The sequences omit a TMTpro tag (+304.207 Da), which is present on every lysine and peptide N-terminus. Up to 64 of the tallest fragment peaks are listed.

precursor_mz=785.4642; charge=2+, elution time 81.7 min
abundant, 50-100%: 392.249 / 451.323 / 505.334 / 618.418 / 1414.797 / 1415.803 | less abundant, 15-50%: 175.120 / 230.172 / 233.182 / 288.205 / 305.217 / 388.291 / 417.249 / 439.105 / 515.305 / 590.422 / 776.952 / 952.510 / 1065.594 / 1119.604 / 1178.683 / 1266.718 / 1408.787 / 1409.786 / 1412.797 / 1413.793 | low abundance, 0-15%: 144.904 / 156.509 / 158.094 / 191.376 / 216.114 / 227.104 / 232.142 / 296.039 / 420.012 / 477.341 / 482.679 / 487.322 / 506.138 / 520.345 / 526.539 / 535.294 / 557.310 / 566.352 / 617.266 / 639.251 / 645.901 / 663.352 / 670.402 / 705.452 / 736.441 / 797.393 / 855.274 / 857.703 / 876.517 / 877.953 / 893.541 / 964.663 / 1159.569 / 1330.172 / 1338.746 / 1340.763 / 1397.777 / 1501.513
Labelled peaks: {"451.323": "y1", "566.352": "y2", "952.510": "y6", "1065.594": "y7", "1178.683": "y8", "392.249": "b1", "505.334": "b2", "618.418": "b3", "705.452": "b4", "876.517": "b6", "1119.604": "b8", "487.322": "b2-H2O", "477.341": "a2", "590.422": "a3", "776.952": "p-NH3++", "305.217": "intact tag"}
Peptide call: SLLSGNQDK [99%]
Chemical formula: C55[13C]14H118N14[15N]4O22
Calculated monoisotopic mass: 1568.9019 Da
Precursor mass error: +7.6 ppm
Intensity explained: 36%
Cleavages seen: 7 of 8
Species: Mus musculus

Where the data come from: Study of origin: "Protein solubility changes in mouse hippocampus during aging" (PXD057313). Sampled organism(s): Mus musculus. Sample details: run type: fraction series; material: hippocampus; fraction: 9. Protein digestion was performed with trypsin. Spectra were recorded on Orbitrap Exploris 480 using HCD fragmentation.